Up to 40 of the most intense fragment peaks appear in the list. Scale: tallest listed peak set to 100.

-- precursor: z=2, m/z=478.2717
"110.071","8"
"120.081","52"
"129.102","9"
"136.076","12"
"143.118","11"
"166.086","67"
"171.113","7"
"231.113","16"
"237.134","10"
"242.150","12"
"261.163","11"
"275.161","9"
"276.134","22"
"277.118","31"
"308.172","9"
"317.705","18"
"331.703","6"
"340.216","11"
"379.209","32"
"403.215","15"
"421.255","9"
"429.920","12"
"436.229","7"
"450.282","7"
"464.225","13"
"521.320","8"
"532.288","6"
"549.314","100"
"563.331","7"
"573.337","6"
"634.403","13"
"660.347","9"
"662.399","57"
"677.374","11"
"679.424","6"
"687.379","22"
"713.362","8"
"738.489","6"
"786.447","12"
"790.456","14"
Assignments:
166.086 → y1+ +F
171.113 → b2+ +GL
308.172 → b3+ +H
436.229 → b4+ +Q
549.314 → b5+ +L
275.161 → b5++
662.399 → b6+ +L
331.703 → b6++
790.456 → b8+ +AG
276.134 → y3-H2O+
532.288 → b5-NH3+
143.118 → a2+
521.320 → a5+
634.403 → a6+
242.150 → int. QL
379.209 → int. LHQ
110.071 → imm(H)
120.081 → imm(F)
ID: GLHQLLAGF
Est. probability: 95%
Close rivals: none
Calculated monoisotopic mass: 954.5287 Da; Mass error: +0.2 ppm; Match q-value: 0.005; Protein: Inosine triphosphate pyrophosphatase (ITPA, Q9BY32); Neutral mass: 954.529 Da; Residues whose order the peaks leave open: G1-L2, A7-G8

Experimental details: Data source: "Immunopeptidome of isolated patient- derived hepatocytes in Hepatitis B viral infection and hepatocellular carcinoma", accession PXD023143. The sample was obtained from Homo sapiens. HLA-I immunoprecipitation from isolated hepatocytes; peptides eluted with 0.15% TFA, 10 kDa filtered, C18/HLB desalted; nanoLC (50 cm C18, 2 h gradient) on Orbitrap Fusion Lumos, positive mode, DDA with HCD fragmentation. Experimental condition: extract: HLA-I bound peptides (immunoprecipitation). Enzyme field: none; sample not digested. Fragmentation was carried out by HCD, with Orbitrap Fusion Lumos as the instrument.